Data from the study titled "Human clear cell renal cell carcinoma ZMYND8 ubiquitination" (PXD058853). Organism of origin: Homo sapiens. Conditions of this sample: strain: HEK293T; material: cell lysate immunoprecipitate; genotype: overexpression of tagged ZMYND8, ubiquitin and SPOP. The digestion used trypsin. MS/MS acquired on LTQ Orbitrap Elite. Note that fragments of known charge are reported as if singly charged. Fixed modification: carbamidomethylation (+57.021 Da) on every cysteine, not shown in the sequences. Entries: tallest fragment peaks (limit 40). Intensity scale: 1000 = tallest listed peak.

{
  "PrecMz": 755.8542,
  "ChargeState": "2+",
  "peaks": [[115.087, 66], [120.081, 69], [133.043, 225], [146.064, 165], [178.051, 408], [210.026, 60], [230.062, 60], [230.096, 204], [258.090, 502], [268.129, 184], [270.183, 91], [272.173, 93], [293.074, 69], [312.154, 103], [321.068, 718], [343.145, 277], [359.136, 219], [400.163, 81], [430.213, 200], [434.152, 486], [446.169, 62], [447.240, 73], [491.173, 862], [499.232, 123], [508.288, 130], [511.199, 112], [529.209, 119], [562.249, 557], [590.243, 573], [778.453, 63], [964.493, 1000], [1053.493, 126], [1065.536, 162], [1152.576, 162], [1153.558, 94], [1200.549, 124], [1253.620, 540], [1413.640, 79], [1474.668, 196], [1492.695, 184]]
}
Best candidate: PCTSTPMIDSFVR
Assignment confidence: almost certain
Mods: only the fixed ones; Calculated monoisotopic mass: 1509.6956 Da; Precursor error: -1.2 ppm; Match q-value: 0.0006; Protein: Ubiquitin carboxyl-terminal hydrolase 10 (USP10, Q14694)
Peaks accounted for:
- imm F, 120.081
- imm C(cam), 133.043
- a2, 230.096
- b2, 258.090
- b3, 359.136
- b4, 446.169
- y4, 508.288
- b5-H2O, 529.209
- y8, 964.493
- y9, 1065.536
- y10, 1152.576
- y11, 1253.620
- y12, 1413.640